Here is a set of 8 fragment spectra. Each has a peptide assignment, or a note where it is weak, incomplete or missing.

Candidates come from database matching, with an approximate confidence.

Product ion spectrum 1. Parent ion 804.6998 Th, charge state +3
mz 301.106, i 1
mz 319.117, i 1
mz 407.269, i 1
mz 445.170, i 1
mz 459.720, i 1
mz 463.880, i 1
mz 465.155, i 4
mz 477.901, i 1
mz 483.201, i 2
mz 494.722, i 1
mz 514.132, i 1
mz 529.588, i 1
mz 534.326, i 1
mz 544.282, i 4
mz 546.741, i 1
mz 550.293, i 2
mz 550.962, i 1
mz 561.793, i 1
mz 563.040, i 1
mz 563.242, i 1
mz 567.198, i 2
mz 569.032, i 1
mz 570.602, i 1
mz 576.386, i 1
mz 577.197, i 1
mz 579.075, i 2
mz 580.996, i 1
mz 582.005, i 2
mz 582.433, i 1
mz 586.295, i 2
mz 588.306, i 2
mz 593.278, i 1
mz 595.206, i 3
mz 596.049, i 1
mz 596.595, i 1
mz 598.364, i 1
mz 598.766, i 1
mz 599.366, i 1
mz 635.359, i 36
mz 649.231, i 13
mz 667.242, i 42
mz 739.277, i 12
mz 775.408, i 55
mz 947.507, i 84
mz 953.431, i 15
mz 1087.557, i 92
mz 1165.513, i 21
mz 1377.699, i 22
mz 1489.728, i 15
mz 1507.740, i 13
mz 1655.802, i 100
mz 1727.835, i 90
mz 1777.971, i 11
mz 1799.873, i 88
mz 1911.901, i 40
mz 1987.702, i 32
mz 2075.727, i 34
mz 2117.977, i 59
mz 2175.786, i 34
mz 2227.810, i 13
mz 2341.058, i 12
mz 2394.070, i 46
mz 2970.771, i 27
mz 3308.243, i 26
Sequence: no reliable match

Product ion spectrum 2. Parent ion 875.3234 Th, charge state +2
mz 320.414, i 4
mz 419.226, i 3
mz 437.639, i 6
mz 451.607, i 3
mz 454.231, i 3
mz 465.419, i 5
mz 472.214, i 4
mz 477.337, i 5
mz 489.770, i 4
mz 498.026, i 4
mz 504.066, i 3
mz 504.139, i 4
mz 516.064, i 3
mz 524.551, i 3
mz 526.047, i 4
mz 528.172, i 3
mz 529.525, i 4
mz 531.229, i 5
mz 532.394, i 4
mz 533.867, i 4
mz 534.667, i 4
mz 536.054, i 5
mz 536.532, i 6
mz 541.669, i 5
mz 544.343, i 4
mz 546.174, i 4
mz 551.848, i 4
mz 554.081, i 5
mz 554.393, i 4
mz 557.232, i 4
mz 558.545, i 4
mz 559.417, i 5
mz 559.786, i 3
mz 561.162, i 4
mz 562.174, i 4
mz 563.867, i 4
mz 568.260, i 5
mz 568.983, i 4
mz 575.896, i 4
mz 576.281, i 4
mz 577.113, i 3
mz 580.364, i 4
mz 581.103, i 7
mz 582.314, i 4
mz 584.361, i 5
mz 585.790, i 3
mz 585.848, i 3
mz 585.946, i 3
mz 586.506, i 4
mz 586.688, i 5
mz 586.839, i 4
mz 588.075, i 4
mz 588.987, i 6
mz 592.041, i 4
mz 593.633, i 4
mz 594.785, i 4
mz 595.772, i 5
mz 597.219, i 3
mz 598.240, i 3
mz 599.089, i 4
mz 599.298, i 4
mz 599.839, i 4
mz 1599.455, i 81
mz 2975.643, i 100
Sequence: unidentified

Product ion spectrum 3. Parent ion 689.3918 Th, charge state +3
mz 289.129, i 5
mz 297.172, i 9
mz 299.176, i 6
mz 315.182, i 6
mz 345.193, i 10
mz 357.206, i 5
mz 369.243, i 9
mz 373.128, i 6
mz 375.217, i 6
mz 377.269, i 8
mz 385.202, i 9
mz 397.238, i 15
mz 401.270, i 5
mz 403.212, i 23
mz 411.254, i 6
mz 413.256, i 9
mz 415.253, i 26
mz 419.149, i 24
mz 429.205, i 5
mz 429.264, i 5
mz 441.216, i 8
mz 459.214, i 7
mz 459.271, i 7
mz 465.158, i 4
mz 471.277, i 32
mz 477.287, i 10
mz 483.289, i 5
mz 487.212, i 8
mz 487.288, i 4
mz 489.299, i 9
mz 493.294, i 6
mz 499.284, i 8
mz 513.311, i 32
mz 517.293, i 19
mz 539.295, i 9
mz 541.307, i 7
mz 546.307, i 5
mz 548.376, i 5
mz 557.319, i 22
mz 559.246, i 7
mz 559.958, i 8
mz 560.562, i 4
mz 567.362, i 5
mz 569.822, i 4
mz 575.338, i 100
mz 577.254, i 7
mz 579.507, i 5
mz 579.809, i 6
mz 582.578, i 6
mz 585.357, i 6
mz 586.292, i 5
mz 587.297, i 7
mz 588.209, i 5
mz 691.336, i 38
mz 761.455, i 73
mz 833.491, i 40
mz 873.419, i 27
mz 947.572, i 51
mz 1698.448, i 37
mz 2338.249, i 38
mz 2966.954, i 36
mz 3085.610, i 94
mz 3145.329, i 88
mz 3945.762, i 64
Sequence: no reliable match

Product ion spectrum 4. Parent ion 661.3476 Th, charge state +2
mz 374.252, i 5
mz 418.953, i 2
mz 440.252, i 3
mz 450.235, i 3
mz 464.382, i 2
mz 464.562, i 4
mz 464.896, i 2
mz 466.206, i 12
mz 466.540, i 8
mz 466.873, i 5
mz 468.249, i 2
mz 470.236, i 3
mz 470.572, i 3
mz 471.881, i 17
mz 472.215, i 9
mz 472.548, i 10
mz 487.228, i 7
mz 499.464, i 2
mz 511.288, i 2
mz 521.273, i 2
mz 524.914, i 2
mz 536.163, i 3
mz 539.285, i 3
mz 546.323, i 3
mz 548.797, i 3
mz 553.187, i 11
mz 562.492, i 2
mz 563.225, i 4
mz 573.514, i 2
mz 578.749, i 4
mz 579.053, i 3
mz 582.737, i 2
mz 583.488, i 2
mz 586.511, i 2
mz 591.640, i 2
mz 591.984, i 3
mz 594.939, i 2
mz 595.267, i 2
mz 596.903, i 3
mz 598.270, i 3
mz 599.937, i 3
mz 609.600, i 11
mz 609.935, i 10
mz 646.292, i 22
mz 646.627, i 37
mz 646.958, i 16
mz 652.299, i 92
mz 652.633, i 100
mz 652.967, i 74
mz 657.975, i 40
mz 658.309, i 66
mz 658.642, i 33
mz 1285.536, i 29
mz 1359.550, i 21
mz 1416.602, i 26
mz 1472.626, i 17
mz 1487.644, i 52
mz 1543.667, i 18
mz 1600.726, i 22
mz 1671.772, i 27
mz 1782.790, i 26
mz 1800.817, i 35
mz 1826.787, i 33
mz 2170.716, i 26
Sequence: unassigned

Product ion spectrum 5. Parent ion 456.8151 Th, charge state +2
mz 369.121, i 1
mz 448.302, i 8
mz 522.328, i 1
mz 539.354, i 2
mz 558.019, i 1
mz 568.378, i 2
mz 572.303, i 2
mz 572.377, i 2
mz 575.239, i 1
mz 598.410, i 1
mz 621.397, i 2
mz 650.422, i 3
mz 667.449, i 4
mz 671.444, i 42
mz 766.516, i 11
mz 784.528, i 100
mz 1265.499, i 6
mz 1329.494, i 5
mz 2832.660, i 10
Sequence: KLVNIVVK, probability 0.98
Mods: none; Source protein: Leucine--tRNA ligase (leuS, Q182K8); Order taken from the database: N4-I5
Explained peaks:
* 784.528 = y7
* 671.444 = y6
* 766.516 = b7
* 448.302 = precursor-NH3(2+)
* 667.449 = b6
* 650.422 = b6-NH3
* 572.377 = y5
* 568.378 = b5

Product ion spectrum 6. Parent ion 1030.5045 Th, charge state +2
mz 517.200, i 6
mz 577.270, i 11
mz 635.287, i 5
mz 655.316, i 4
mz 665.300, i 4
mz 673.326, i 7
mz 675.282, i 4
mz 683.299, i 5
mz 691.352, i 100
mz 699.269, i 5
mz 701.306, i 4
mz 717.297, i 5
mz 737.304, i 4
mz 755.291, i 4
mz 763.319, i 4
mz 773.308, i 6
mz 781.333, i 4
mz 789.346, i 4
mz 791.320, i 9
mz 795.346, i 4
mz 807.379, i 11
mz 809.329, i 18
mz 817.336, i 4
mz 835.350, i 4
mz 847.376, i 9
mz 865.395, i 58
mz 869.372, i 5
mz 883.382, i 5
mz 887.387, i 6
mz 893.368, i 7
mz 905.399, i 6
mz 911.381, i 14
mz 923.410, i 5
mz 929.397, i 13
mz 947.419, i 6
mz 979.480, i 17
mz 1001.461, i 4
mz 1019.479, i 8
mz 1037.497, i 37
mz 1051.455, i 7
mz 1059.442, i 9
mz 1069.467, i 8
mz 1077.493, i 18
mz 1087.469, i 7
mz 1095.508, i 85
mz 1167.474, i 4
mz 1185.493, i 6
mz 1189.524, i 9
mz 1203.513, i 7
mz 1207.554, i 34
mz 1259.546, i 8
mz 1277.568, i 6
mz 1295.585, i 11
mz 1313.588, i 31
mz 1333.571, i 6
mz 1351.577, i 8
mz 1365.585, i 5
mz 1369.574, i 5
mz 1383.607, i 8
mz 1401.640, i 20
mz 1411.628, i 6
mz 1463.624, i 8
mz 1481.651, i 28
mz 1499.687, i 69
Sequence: none found

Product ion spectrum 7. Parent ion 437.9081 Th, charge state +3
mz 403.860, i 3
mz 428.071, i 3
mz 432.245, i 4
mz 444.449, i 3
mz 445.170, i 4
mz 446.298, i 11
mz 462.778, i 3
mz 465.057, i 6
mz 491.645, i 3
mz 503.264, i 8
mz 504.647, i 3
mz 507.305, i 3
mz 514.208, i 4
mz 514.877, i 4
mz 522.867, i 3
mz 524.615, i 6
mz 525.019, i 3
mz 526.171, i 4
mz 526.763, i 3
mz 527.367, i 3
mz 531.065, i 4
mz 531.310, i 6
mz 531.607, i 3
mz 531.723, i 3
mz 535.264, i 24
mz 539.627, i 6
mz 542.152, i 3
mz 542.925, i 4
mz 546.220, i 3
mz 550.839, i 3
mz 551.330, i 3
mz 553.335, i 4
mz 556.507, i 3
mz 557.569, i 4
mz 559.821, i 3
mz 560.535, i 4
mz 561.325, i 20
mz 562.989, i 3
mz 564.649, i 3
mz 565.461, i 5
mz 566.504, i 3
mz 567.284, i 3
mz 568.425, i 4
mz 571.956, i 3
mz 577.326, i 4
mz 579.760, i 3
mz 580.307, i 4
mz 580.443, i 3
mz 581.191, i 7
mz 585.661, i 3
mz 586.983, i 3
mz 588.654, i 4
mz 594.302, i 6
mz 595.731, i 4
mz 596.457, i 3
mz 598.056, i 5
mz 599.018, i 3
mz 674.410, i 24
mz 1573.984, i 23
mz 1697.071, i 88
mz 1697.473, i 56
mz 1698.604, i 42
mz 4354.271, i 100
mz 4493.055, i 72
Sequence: YSHHLIDVSLK, probability 0.90
Mods: none; Source protein: Oxidoreductase (CD630_28680, Q183V4); Order taken from the database: Y1-S2, H4-L5, V8-S9, L10-K11
Explained peaks:
* 674.410 = y6
* 561.325 = y5
* 446.298 = y4
* 531.310 = y9(2+)
* 526.763 = b9(2+)
* 462.778 = y8(2+)

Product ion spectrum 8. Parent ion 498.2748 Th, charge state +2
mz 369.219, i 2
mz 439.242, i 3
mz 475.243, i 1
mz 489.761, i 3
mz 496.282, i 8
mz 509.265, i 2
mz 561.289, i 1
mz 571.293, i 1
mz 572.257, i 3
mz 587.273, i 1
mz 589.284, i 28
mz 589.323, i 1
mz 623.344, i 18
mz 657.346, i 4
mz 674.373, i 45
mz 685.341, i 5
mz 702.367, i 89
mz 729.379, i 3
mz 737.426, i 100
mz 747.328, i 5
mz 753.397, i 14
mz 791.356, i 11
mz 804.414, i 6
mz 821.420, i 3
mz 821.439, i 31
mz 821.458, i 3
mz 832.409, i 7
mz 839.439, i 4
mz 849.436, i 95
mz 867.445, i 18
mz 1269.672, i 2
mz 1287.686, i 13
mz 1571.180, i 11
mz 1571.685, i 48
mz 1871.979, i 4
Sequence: RGFNNIFK, probability 0.95
Mods: none; Source protein: Large ribosomal subunit protein uL15 (rplO, Q18CH7); Order taken from the database: G2-N4
Explained peaks:
* 849.436 = b7
* 702.367 = b6
* 674.373 = a6
* 821.439 = a7
* 589.284 = b5
* 832.409 = b7-NH3
* 685.341 = b6-NH3
* 839.439 = y7
* 489.761 = precursor-NH3(2+)
* 572.257 = b5-NH3
* 561.289 = a5
* 475.243 = b4

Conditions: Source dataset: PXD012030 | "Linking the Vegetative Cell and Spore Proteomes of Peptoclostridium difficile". Species: Clostridioides difficile 630. The study compares the proteomes of Peptoclostridium difficile vegetative cells and spores. 15N-labelled vegetative cells are mixed with unlabelled spores for relative quantification of proteins shared or specific to each cell form. Sample details: strain: 630; method: 15N metabolic labelling; ZIC-HILIC fractionation; nanoLC FT-ICR MS/MS. The proteins were cleaved with trypsin.